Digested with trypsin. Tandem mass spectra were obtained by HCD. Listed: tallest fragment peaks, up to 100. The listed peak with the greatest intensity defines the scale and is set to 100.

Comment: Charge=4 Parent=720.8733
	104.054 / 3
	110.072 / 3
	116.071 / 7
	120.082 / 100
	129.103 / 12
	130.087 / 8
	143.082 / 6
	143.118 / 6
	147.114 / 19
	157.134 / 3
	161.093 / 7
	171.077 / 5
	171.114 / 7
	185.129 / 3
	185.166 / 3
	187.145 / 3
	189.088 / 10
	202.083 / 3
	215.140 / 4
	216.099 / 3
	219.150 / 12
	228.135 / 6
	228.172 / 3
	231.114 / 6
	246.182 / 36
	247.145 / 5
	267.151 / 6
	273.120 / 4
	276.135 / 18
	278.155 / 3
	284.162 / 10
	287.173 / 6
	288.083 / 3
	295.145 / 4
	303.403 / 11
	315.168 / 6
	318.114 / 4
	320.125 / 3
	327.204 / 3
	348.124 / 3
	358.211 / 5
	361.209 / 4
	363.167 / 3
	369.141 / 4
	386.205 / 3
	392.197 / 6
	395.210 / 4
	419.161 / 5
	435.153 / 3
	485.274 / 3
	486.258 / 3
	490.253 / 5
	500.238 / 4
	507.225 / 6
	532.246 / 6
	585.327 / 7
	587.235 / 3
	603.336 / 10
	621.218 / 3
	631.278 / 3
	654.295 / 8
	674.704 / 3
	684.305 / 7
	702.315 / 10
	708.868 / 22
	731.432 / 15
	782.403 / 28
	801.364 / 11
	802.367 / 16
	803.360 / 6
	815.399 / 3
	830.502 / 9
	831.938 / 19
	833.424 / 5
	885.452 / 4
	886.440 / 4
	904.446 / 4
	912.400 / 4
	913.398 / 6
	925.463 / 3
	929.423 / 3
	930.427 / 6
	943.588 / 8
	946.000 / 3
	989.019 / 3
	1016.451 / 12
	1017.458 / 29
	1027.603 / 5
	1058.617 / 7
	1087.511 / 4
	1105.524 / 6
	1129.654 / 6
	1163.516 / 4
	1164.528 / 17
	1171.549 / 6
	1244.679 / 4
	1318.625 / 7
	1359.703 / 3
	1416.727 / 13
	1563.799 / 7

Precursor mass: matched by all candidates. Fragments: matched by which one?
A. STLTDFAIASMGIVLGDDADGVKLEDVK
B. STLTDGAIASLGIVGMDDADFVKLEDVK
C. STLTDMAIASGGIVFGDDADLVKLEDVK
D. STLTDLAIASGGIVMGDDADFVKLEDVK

STLTDMAIASGGIVFGDDADLVKLEDVK, choice C.

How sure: near certain, 99%
Peaks accounted for: y1 = 147.114; y2 = 246.182; y3 = 361.209; y4 = 490.253; y5 = 603.336; y6 = 731.432; y7 = 830.502; y8 = 943.588; y9 = 1058.617; y10 = 1129.654; y11 = 1244.679; y12 = 1359.703; y13 = 1416.727; y13++ = 708.868; y14 = 1563.799; y14++ = 782.403; y15++ = 831.938; y19++ = 989.019; b2 = 189.088; b9 = 904.446; b12 = 1105.524; y1-H2O = 129.103; y1-NH3 = 130.087; y2-H2O = 228.172; y5-H2O = 585.327; b2-H2O = 171.077; b3-H2O = 284.162; b5-H2O = 500.238; b6-H2O = 631.278; b7-H2O = 702.315; b8-H2O = 815.399; b9-H2O = 886.440; b12-H2O = 1087.511; a2 = 161.093; GI-CO internal = 143.118; AI-CO internal = 157.134; GI internal = 171.114; AI internal = 185.129; TL-CO internal = 187.145; SGG internal = 202.083; TL internal = 215.140; ASG internal = 216.099; VF-CO internal = 219.150; GGI internal = 228.135; VF internal = 247.145; ASGG internal = 273.120; GDD internal = 288.083; SGGI internal = 315.168; DMA internal = 318.114; FGD internal = 320.125; GGIV internal = 327.204; TDM internal = 348.124; TDMA internal = 419.161; FGDD internal = 435.153; KLED internal = 486.258; Imm-M = 104.054; Imm-F = 120.082